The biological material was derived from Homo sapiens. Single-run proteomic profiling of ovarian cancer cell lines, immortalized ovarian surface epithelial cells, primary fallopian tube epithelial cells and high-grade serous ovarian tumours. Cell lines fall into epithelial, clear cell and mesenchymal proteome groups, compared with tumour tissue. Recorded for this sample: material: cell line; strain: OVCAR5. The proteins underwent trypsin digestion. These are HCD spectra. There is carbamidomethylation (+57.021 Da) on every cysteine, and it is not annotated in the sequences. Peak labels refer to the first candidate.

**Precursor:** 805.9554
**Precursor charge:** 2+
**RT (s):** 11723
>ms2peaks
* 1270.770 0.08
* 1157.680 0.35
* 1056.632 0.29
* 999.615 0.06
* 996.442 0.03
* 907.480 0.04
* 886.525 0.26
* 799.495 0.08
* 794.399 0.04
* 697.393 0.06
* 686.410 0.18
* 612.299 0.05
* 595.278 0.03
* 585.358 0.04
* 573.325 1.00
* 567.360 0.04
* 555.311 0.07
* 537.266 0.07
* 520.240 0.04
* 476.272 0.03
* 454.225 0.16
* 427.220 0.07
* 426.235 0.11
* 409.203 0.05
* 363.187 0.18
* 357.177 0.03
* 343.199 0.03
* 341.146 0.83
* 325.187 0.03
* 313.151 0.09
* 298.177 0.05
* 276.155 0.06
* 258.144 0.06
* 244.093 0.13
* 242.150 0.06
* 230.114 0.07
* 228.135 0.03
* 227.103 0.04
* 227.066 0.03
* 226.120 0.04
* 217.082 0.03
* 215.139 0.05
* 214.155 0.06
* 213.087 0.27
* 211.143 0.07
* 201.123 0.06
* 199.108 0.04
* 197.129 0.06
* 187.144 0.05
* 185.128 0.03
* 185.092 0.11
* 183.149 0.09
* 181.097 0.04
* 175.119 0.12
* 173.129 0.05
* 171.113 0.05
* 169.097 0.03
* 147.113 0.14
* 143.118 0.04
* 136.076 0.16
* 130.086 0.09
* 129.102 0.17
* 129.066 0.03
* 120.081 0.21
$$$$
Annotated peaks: 147.113 y1 +K; 276.155 y2 +E; 363.187 y3 +S; 476.272 y4 +L; 573.325 y5 +P; 686.410 y6 +L; 799.495 y7 +L; 886.525 y8 +S; 999.615 y9 +L; 1056.632 y10 +G; 1157.680 y11 +T; 1270.770 y12 +L; 213.087 b2 +PD; 341.146 b3 +Q; 454.225 b4 +L; 612.299 b6 +TG; 129.102 y1-H2O; 130.086 y1-NH3; 258.144 y2-H2O; 555.311 y5-H2O; 537.266 b5-H2O; 595.278 b6-NH3; 794.399 b8-H2O; 185.092 a2; 313.151 a3; 426.235 a4; 143.118 int. GL-CO; 171.113 int. GL; 173.129 int. LS-CO; 183.149 int. LP-CO; 187.144 int. LT-CO; 197.129 int. LT-H2O; 201.123 int. LS; 211.143 int. LP; 214.155 int. QL-CO; 215.139 int. LT; 217.082 int. SE; 242.150 int. QL; 244.093 int. DQ; 298.177 int. PLS; 325.187 int. QLT-H2O; 343.199 int. QLT; 357.177 int. DQL; 427.220 int. PLSE
Proposed sequence: PDQLTGLSLLPLSEK
Confidence in the match: very high
Modified residues: none | Chemical formula: C72H123N17O24 | Precursor mass error: +2.2 ppm | Protein: Plectin (PLEC, Q15149) | Taxon: Homo sapiens | Residues the ladder does not order: P1-D2